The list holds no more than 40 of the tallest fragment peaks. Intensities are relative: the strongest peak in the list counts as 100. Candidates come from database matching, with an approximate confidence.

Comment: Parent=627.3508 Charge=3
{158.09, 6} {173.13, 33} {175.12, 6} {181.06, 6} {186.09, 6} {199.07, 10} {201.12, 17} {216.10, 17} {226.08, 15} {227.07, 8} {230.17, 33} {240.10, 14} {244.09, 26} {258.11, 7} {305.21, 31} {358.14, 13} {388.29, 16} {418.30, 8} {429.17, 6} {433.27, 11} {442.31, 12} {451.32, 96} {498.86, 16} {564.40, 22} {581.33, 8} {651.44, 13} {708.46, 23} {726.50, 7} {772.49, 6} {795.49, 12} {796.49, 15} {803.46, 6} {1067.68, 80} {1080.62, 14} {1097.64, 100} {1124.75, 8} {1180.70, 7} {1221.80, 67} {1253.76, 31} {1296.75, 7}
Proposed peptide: NENANDPELK[+304.2071]K[+304.2071] - secure, 99%
Chemical formula: C68[13C]14H136N18[15N]4O27 | Matched intensity: 29% | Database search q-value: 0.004 | Protein: DnaJ homolog subfamily C member 10 (Dnajc10, Q9DC23) | Residues: 376-386 | Protein's organism: Mus musculus | Neutral mass: 1879.031 Da | Stretches of unproven order: N1-E2, N5-E8
Peak annotations: 216.10: a2, 226.08: b2-H2O, 227.07: b2-NH3, 244.09: b2, 305.21: intact tag, 358.14: b3, 429.17: b4, 442.31: y2^2, 451.32: y1, 498.86: y3^2, 772.49: int. PELK[+304.2071]

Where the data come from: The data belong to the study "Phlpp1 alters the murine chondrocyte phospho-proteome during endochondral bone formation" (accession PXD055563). Taxon: Mus musculus. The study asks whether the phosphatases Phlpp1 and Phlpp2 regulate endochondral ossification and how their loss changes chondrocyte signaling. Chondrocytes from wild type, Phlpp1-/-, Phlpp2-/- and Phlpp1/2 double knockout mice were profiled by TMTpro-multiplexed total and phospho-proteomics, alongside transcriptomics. Proteolysis: trypsin. Acquired on Orbitrap Fusion Lumos.